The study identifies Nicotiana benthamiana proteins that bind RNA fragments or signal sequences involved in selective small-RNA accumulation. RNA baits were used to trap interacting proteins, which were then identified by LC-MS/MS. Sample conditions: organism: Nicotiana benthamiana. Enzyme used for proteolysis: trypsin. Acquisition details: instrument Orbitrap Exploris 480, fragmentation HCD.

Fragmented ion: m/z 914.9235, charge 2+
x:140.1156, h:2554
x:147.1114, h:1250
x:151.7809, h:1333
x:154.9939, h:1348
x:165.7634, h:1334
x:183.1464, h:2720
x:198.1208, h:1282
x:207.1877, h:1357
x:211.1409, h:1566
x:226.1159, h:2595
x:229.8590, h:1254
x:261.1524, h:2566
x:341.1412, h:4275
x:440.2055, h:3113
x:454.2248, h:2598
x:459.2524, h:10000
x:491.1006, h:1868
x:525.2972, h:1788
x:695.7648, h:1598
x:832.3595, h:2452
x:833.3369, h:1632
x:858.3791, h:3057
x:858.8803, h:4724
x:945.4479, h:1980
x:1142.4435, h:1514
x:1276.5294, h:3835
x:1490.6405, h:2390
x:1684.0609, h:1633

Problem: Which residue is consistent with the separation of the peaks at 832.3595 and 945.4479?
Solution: The two peaks differ by 113.0884; this matches leucine or isoleucine (L/I), residue mass 113.0841.

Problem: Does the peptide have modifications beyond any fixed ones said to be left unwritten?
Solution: No.

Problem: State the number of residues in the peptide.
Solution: The peptide is 17 residues long.

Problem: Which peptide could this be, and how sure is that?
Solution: LPQDVSDEIEEDPTGGK
Confidence in the match: very strong, 99%

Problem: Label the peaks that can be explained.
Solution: y(1) (147.1114), a(2) (183.1464), int PQ-CO (198.1208), b(2) (211.1409), int PQ (226.1159), y(3) (261.1524), int PQD (341.1412), b(4) (454.2248), y(5) (459.2524), y(8) (832.3595), y(16)++ (858.3791), y(16)++ iso1 (858.8803), y(9) (945.4479), y(12) (1276.5294), y(14) (1490.6405)

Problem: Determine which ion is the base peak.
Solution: That's y(5) at m/z 459.2524, in other words the last 5 residues (PTGGK), charge 1+.